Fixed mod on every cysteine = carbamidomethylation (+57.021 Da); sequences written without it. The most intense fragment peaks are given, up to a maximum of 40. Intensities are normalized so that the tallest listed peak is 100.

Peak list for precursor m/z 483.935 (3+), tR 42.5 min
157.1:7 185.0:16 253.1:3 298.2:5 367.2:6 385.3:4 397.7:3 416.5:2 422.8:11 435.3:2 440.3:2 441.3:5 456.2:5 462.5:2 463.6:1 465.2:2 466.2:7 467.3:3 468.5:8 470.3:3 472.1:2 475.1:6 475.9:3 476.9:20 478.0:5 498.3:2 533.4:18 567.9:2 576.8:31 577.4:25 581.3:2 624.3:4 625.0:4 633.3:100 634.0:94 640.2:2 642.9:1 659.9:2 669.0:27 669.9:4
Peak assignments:
mz,ion
624.3,y5
397.7,y7^2+
441.3,y8^2+
476.9,y9^2+
533.4,y10^2+
576.8,y11^2+
633.3,y12^2+
422.8,y12^3+
669.0,y13^2+
185.0,b2
298.2,b3
385.3,b4
367.2,b4-H2O
157.1,a2
ID: LALSIASGLAHLHM(ox)
Match confidence: 99%
Theoretical neutral mass: 1448.7810 Da
Explained intensity: 57%
Backbone bonds with an ion: 8 of 13
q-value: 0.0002
Cleavage: one end was not made by the enzyme
Order not fixed by the main ion series: G8-L9, A10-M14

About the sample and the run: The sample: run type: standard; material: synthetic tryptic peptide pool. Acquired on Orbitrap Fusion ETD with CID. Fragment masses are of low resolution, good to about 0.5 m/z. These are synthetic peptides, not a digest.